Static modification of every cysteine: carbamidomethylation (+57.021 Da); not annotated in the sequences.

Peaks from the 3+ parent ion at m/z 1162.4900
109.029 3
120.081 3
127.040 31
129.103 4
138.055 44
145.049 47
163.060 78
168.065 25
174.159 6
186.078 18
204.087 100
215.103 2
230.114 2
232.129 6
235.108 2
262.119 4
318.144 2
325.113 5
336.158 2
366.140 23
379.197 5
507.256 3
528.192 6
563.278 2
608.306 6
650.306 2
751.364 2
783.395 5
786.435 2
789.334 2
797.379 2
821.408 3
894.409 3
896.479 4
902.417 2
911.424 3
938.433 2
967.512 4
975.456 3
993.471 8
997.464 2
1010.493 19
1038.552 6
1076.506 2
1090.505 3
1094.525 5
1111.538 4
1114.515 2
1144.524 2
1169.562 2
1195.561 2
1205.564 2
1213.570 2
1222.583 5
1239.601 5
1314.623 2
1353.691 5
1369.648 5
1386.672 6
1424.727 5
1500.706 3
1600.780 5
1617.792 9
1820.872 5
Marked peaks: {"y2 +NV": 232.13, "y3 +F": 379.20, "y4 +Q": 507.26, "y5 +T": 608.31, "y7 +NV": 821.41, "y10 +NSF": 1169.56, "b2 +AY": 235.11, "b3 +T": 336.16, "b5 +IN": 563.28, "b6 +S": 650.31, "b7 +F": 797.38, "b8 +N": 911.42, "b9 +V": 1010.49, "b10 +T": 1111.54, "b11 +Q": 1239.60, "b12 +F": 1386.67, "b13 +N": 1500.71, "y2-NH3": 215.10, "b3-H2O": 318.14, "b8-NH3": 894.41, "b9-NH3": 993.47, "b10-NH3": 1094.53, "b11-NH3": 1222.58, "b12-NH3": 1369.65, "HexNAc fragment": 138.06, "HexNAc-2H2O": 168.07, "HexNAc-H2O": 186.08, "HexNAc": 204.09, "HexHexNAc": 366.14, "Hex2HexNAc": 528.19, "Y0": 1617.79, "Y1": 1820.87, "int(TQ)": 230.11, "int(FN)": 262.12, "imm(F)": 120.08}
Proposed sequence: AYTINSFNVTQFNV plus an N-glycan near 1867 Da; its composition is open, taking the precursor as the M+1 isotope peak (prob. 90%)
Measured neutral mass: 3484.448 Da

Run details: Cleaved with trypsin.